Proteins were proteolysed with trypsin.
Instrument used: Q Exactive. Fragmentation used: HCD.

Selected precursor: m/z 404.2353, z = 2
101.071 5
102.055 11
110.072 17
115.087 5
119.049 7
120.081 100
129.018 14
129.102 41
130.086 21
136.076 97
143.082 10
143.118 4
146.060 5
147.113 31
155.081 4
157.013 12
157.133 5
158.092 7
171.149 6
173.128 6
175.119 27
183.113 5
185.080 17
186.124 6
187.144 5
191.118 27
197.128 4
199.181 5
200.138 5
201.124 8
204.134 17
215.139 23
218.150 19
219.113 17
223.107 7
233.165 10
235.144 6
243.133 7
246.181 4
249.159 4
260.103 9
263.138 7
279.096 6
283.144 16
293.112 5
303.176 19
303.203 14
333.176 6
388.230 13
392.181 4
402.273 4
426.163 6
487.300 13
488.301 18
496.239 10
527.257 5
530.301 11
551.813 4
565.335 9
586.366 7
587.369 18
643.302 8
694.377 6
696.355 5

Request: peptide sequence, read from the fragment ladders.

The precursor appears at m/z 404.2353 with charge 2+; its neutral mass is 806.456 Da.

y ions in order from the C-terminus, measured from water plus a proton (19.018):
y1 147.113: +128.095 = K
y2 204.134: +57.021 = G
y3 303.203: +99.069 = V
y4 402.273: +99.070 = V
y5 565.335: +163.062 = Y
y6 694.377: +129.042 = E
From the last y ion up to MH+: 113.09 = L/I

The peptide that matches is LEYVVGK, with a calculated mass of 806.454 Da. Note that the steps do not separate L from I.

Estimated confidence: 0.99
Labelled peaks:
147.11,y1
204.13,y2
303.20,y3
402.27,y4
565.34,y5
694.38,y6
243.13,b2
129.10,y1-H2O
130.09,y1-NH3
186.12,y2-H2O
215.14,a2
392.18,internal EYV
102.06,imm E
136.08,imm Y